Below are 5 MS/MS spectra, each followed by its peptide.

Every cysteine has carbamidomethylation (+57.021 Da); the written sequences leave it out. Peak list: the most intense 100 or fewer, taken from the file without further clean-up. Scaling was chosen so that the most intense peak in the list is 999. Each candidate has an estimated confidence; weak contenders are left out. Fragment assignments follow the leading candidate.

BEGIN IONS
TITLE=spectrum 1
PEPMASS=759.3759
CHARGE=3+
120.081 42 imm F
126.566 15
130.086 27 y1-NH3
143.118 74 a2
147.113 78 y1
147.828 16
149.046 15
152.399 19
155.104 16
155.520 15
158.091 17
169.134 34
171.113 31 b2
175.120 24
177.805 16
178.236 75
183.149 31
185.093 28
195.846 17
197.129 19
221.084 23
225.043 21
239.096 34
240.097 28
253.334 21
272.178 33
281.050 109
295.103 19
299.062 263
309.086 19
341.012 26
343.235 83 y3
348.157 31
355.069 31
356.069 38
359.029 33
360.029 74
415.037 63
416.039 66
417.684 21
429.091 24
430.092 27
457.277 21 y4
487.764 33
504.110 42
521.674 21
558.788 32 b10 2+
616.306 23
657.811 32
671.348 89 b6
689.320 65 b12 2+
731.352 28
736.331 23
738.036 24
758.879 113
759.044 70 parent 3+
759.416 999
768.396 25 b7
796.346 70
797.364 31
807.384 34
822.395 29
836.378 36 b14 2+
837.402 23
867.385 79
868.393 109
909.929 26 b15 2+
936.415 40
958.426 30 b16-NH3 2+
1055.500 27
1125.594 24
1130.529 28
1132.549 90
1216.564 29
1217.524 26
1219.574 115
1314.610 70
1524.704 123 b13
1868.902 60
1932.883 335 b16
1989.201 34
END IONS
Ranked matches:
1. AVSQREPPHNNM[Oxidation]FFFNPVK at M+1: fairly confident, 90%
2. AVSQREPP[Oxidation]HNNMFFFNPVK at M+1: doubtful, 5%
Positional isomers that this scan does not fully resolve.
Explained intensity: 25%; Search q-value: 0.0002; Stretches of unproven order: A1-V2, S3-E6, P8-N10, N11-M12, P17-V18

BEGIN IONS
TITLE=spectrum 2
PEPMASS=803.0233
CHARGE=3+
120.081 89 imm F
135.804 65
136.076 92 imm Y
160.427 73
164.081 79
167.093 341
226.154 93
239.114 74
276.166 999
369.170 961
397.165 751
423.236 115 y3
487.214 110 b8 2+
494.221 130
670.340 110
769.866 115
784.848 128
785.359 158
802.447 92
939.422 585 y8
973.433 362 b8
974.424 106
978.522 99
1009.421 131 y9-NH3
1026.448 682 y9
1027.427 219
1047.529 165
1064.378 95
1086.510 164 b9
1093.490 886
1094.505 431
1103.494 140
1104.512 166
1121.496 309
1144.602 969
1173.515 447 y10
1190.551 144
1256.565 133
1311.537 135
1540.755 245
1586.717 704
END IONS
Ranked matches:
1. NPKPEDYELM[Oxidation]FSGNTEDTFR at M+1: fairly confident, 90%
Explained intensity: 23%; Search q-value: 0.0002; Stretches of unproven order: N1-E8, G13-D17, T18-R20

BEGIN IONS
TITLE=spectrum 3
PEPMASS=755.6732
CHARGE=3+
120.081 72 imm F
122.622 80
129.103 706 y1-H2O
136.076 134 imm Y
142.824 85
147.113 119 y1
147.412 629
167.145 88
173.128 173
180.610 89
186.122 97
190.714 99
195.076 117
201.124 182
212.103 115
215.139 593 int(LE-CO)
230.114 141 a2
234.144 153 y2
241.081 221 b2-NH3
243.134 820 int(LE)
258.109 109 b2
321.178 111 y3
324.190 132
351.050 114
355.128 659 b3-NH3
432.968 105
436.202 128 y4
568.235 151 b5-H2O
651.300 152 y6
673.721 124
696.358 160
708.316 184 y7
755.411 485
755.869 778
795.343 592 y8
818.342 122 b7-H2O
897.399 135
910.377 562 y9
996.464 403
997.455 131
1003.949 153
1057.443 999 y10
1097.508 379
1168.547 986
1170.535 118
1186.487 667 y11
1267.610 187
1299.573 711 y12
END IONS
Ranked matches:
1. QENVDSYKLEFDSGSQDSSK at M+2: confident, 99%
Explained intensity: 57%; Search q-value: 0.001; Stretches of unproven order: Q1-E2, N3-K8, S15-Q16

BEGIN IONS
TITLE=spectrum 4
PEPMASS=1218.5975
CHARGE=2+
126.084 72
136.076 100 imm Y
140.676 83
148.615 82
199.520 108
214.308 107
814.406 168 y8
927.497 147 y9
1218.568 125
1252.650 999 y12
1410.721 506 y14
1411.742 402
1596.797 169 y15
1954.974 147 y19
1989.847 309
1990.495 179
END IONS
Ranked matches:
1. AVYFGTEAWSAPEVIHGGEISSK at M+1: fairly confident, 90%
Explained intensity: 60%; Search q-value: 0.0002; Stretches of unproven order: A1-F4, G5-A8, S10-A11, P12-V14, H16-K23

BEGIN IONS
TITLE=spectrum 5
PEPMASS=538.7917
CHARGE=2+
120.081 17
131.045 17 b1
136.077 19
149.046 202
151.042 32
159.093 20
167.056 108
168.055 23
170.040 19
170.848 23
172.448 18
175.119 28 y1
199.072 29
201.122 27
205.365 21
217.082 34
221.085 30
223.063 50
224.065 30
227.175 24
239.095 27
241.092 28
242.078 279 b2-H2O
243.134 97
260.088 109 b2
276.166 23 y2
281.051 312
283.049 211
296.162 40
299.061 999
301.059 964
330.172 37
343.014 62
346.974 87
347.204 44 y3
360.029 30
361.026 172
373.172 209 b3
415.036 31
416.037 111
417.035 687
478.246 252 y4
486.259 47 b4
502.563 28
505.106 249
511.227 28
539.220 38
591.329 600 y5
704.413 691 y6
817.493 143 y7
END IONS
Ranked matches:
1. [Carbamyl]-SEIIIMATR: fairly confident, 90%
Explained intensity: 33%; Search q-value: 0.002; Stretches of unproven order: none

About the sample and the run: Organisms in this study: Spodoptera frugiperda and Trichoplusia ni. Proteins were proteolysed with trypsin. Peaks come from MaxQuant's processed lists, in which most multiply charged fragments are given as 1+.